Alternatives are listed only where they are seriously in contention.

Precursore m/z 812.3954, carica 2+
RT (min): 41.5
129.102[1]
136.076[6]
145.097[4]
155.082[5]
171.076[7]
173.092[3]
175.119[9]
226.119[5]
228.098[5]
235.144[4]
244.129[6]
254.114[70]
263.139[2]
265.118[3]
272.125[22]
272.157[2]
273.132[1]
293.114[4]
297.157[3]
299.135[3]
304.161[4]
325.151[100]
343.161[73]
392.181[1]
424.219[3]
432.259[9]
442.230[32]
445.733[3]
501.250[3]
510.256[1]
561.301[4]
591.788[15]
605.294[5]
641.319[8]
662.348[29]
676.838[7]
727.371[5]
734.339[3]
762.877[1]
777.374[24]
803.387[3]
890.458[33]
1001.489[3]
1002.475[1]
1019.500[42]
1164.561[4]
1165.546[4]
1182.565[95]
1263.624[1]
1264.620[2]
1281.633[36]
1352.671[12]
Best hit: [+42.0106]-GATAVYELDTEKER
Conf.: near certain
Mods: acetylation on the N-terminus; Formula: C69H110N18O27; Theoretical neutral mass: 1622.7788 Da; Matched intensity: 96%; Protein's organism: Homo sapiens; Precursor neutral mass: 1622.776 Da; Order taken from the database: none
Fragment ions:
129.102[1] = n/a
136.076[6] = immonium Y
145.097[4] = internal AT-CO
155.082[5] = internal AT-H2O
171.076[7] = b2
173.092[3] = internal AT
175.119[9] = y1
226.119[5] = n/a
228.098[5] = n/a
235.144[4] = internal VY-CO
244.129[6] = a3
254.114[70] = b3-H2O
263.139[2] = internal VY
265.118[3] = internal YE-CO
272.125[22] = b3
272.157[2] = n/a
273.132[1] = n/a
293.114[4] = internal YE
297.157[3] = n/a
299.135[3] = n/a
304.161[4] = y2
325.151[100] = b4-H2O
343.161[73] = b4
392.181[1] = internal VYE
424.219[3] = b5-H2O
432.259[9] = y3
442.230[32] = b5
445.733[3] = y7^2+
501.250[3] = y8-H2O^2+
510.256[1] = y8^2+
561.301[4] = y4
591.788[15] = y9^2+
605.294[5] = b6
641.319[8] = y10^2+
662.348[29] = y5
676.838[7] = y11^2+
727.371[5] = n/a
734.339[3] = b7
762.877[1] = y13^2+
777.374[24] = y6
803.387[3] = precursor-H2O^2+
890.458[33] = y7
1001.489[3] = y8-H2O
1002.475[1] = y8-NH3
1019.500[42] = y8
1164.561[4] = y9-H2O
1165.546[4] = y9-NH3
1182.565[95] = y9
1263.624[1] = y10-H2O
1264.620[2] = n/a
1281.633[36] = y10
1352.671[12] = y11

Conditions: Species: Homo sapiens. The technique used to fragment the peptides was HCD.